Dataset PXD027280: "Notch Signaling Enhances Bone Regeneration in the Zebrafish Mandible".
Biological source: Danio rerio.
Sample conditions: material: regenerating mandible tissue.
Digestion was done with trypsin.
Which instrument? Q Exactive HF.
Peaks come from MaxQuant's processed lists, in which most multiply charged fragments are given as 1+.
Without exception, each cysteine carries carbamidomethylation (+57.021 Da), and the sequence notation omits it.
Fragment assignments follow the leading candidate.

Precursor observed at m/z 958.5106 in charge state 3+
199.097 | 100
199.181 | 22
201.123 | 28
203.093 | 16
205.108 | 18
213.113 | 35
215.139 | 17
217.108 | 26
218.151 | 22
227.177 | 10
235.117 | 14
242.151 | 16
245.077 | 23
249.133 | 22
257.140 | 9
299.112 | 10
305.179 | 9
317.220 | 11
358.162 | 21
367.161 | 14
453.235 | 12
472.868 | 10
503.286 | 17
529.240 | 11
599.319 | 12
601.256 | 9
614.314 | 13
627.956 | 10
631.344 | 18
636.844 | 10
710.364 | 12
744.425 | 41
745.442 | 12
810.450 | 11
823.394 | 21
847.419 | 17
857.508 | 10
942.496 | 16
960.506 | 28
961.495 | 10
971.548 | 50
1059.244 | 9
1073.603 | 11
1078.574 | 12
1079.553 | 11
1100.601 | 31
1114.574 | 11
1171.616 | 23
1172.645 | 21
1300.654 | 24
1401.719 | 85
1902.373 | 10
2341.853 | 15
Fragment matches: 199.181 a(2); 201.123 y(2)-NH3; 215.139 TL internal; 218.151 y(2); 227.177 b(2); 242.151 LQ internal; 245.077 DE internal; 317.220 y(3); 358.162 LDE internal; 453.235 b(4)-H2O; 503.286 y(5); 614.314 y(6)-NH3; 631.344 y(6); 744.425 y(7); 847.419 b(7); 857.508 y(8); 942.496 b(8)-H2O; 960.506 b(8); 971.548 y(9); 1073.603 b(9); 1100.601 y(10); 1171.616 y(11); 1300.654 y(12); 1401.719 y(13)
First choice: LLDEQFTLLQATVTEAENIIQDAVAK (prob. 99%)
Modified residues: none; Formula: C127H209N31O44; Theoretical neutral mass: 2872.5070 Da; Precursor error: +1.0 ppm; Backbone bonds with an ion: 15 of 25; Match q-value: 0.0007; Protein match: Huntingtin-interacting protein 1-related protein (hip1rb, A0A0R4IKR8); Residues: 622-647; Precursor neutral mass: 2872.510 Da; Order not fixed by the main ion series: D3-T7, Q10-V13, D22-A23, A25-K26